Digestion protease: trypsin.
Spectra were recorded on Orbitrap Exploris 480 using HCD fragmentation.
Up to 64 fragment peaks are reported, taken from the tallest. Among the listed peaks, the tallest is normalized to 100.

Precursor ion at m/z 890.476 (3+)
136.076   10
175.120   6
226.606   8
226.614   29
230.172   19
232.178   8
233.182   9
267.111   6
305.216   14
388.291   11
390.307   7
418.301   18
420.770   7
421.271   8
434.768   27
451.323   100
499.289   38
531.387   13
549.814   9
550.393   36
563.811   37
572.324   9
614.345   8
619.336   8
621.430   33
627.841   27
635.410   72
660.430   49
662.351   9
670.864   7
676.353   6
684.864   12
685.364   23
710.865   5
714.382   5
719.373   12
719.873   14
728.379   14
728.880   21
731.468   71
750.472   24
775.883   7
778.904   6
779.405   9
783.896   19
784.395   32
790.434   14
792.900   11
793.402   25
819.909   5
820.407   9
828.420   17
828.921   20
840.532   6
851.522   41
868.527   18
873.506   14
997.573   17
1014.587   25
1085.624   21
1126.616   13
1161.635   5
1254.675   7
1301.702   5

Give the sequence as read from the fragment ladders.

Precursor m/z 890.476, charge 3+, neutral mass 2668.406 Da.

Start at 19.018 (water plus a proton) and follow the y series from the C-terminus:
y1 451.323: +432.305 = K(+304.21)
y2 550.393: +99.070 = V
y3 621.430: +71.037 = A
y4 750.472: +129.042 = E
y5 851.522: +101.050 = T
y6 1014.587: +163.065 = Y
y7 1085.624: +71.037 = A
y9 1301.702: +216.078 = a mass that would fit C + L/I, or D + T, or E + S
Intact peptide (MH+) less the final y ion: 1367.71 = residues left unassigned

The b series is read from the N-terminus and starts from a proton (1.007):
b1 418.301: +417.294 = L/I with the terminal +304.21
b2 531.387: +113.086 = L/I
b3 660.430: +129.043 = E
b4 731.468: +71.038 = A
b5 868.527: +137.059 = H
b6 997.573: +129.046 = E
b7 1126.616: +129.043 = E
b8 1254.675: +128.059 = Q

From b 1254.675, y 1301.702 and the neutral mass: 114.04 = N

That gives (tmtpro)-LLEAHEEQN<gap 216.078>AYTEAVK(tmtpro); these steps do not settle the rest. Any L could be I.

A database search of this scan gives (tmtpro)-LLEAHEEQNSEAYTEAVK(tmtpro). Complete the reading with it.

216.078 = SE (calculated 216.075)
Whole peptide: calculated 2668.384 Da, measured 2668.406.

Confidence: secure
What each peak is:
136.076	Y immonium
267.111	int(HE)
305.216	cleaved tag
390.307	a1
418.301	b1
434.768	b5++
451.323	y1
499.289	b6++
531.387	b2
550.393	y2
563.811	b7++
621.430	y3
627.841	b8++
660.430	b3
676.353	b9-NH3++
684.864	b9++
719.373	b10-H2O++
719.873	b10-NH3++
728.379	b10++
728.880	b10++ isotope
731.468	b4
750.472	y4
783.896	b11-H2O++
784.395	b11-NH3++
792.900	b11++
819.909	b12-NH3++
820.407	b12-NH3++ isotope
828.420	b12++
828.921	b12++ isotope
840.532	a5
851.522	y5
868.527	b5
997.573	b6
1014.587	y6
1085.624	y7
1126.616	b7
1254.675	b8
1301.702	y9